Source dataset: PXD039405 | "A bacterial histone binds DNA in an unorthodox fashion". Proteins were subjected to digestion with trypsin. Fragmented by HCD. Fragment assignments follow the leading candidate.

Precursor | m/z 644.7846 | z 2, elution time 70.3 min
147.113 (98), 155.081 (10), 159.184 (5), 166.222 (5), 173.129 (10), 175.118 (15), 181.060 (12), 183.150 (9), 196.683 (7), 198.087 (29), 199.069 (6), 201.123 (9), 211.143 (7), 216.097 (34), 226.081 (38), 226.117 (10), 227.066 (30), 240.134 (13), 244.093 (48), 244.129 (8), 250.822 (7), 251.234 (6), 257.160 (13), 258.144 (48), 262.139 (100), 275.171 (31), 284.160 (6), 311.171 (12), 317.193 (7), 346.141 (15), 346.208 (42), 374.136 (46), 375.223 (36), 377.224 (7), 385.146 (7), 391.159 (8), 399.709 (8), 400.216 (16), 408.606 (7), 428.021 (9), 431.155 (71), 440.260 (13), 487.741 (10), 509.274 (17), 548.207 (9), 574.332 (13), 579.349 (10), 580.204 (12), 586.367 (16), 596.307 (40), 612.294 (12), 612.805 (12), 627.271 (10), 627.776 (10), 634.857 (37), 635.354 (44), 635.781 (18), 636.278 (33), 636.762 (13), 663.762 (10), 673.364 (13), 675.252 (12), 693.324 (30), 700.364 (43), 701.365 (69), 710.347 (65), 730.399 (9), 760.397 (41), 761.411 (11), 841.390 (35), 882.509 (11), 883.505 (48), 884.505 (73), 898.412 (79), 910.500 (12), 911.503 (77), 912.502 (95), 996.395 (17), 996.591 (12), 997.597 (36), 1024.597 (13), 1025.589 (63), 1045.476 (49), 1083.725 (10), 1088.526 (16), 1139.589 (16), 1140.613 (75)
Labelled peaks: 147.11 (y1) | 216.10 (a2) | 226.08 (b2-H2O) | 227.07 (b2-NH3) | 244.09 (b2) | 257.16 (y2-H2O) | 258.14 (y2-NH3) | 275.17 (y2) | 346.21 (y3) | 374.14 (b3-NH3) | 391.16 (b3) | 431.16 (b4-NH3) | 509.27 (y4) | 596.31 (y5) | 635.78 (p-H2O 2+) | 636.28 (p-NH3 2+) | 675.25 (b6-H2O) | 693.32 (y6-NH3) | 710.35 (y6) | 841.39 (y7) | 898.41 (y8) | 996.40 (b9-H2O) | 1045.48 (y9)
Candidate: QDFGMNSYAQK
Posterior probability: 0.99
Mods: none | Precursor error: -0.6 ppm | Share of listed intensity explained: 40% | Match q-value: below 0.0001 | Observed mass: 1287.555 Da | Order not shown by the fragments: Q1-D2